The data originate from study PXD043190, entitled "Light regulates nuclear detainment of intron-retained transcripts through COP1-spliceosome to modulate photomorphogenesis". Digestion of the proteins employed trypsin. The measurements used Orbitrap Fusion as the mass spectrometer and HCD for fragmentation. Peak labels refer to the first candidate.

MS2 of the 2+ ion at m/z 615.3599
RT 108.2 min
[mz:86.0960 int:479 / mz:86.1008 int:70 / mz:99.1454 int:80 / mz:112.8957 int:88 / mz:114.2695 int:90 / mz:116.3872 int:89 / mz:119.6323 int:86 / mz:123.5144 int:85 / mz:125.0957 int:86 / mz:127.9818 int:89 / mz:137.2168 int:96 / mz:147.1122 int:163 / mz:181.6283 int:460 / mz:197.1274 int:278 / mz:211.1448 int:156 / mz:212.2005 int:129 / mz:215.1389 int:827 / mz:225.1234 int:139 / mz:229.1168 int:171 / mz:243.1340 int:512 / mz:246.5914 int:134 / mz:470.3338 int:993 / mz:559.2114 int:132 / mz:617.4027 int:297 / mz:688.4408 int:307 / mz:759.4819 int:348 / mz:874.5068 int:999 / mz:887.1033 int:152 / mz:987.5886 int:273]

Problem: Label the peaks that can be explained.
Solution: 86.10 (imm. L/I) | 147.11 (y1) | 211.14 (internal PL) | 215.14 (a2) | 225.12 (b2-H2O) | 229.12 (internal ID) | 243.13 (b2) | 470.33 (y4) | 617.40 (y5) | 688.44 (y6) | 759.48 (y7) | 874.51 (y8) | 987.59 (y9)

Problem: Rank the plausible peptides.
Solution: ELIDAAFPLLK (0.99)

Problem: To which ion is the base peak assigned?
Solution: Peak at m/z 874.5068, assigned y8: the last 8 residues (DAAFPLLK), charge 1+.

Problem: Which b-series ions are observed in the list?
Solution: b2.